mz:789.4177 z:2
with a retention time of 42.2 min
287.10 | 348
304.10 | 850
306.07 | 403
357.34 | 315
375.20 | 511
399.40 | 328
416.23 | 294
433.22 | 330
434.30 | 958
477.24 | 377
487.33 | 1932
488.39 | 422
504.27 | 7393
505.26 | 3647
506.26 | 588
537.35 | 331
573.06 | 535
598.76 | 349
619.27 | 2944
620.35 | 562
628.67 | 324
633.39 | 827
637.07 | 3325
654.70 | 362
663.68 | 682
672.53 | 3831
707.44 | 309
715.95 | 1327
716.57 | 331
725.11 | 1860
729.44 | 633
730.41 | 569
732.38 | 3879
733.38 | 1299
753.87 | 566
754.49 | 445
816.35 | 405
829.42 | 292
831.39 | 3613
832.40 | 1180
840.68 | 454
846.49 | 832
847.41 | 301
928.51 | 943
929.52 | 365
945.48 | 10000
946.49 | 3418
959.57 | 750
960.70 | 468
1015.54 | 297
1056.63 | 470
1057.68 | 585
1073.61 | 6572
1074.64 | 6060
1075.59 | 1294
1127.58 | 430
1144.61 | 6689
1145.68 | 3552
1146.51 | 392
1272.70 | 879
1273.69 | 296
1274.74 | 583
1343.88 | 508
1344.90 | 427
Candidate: AYAKAKNVIDAERE
Probability: 99%
Share of listed intensity explained: 74% | Cleavages seen: 13 of 13 | Protein match: Eukaryotic translation initiation factor 3 subunit A (tif32, O74760) | Residues: 762-775 | Observed mass: 1576.821 Da
Explained peaks: 304.10 [y2], 433.22 [y3], 504.27 [y4], 619.27 [y5], 732.38 [y6], 831.39 [y7], 945.48 [y8], 1073.61 [y9], 537.35 [y9(2+)], 1144.61 [y10], 1272.70 [y11], 637.07 [y11(2+)], 1343.88 [y12], 672.53 [y12(2+)], 753.87 [y13(2+)], 306.07 [b3], 434.30 [b4], 633.39 [b6], 846.49 [b8], 959.57 [b9], 1274.74 [b12], 715.95 [b13(2+)], 287.10 [y2-NH3], 928.51 [y8-NH3], 487.33 [b5-H2O], 729.44 [b7-H2O], 829.42 [b8-NH3], 1057.68 [b10-NH3], 477.24 [a5], 620.35 [y5 13C], 733.38 [y6 13C], 832.40 [y7 13C], 847.41 [b8 13C], 929.52 [y8-NH3 13C], 946.49 [y8 13C], 960.70 [b9 13C], 1273.69 [y11 13C], 1344.90 [y12 13C]

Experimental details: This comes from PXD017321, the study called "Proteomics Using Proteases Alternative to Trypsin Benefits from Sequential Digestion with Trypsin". Sample species: Schizosaccharomyces pombe OY26. Sample details: strain: oy26; material: whole cell lysate; extract: in-gel digest with GluC. Peptides were generated by digestion with Glu-C. Fragmentation by CID; spectra measured on LTQ Orbitrap Elite. Fragment masses are of low resolution, good to about 0.5 m/z.